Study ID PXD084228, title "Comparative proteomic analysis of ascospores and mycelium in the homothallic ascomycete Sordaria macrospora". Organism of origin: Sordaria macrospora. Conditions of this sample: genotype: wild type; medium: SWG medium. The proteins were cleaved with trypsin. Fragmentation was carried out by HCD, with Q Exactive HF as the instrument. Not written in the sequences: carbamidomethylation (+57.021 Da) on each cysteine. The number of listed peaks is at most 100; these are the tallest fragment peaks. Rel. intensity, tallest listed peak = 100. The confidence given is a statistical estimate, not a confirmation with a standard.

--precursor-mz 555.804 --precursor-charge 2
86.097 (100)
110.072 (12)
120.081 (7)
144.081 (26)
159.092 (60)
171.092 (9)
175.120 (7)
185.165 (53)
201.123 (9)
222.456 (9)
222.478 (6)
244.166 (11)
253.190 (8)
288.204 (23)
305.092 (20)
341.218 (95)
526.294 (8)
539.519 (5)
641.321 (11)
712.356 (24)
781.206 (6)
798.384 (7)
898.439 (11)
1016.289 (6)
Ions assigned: {"244.166": "y2 +PK", "341.218": "y3 +P", "526.294": "y5 +GQ", "641.321": "y6 +D", "712.356": "y7 +A", "898.439": "y8 +W", "185.165": "a2", "86.097": "immonium L/I", "159.092": "immonium W"}
Call: LVWADGQPPK [confident, 99%]
Chemical formula: C52H79N13O14
Intensity explained: 70%
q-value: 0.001
Source protein: Altered inheritance of mitochondria protein 11 (AIM11, A0A8S9A2V0)
Protein positions: 11-20
Species: Sordaria macrospora
Residues whose order the peaks leave open: L1-V2, G6-Q7, P9-K10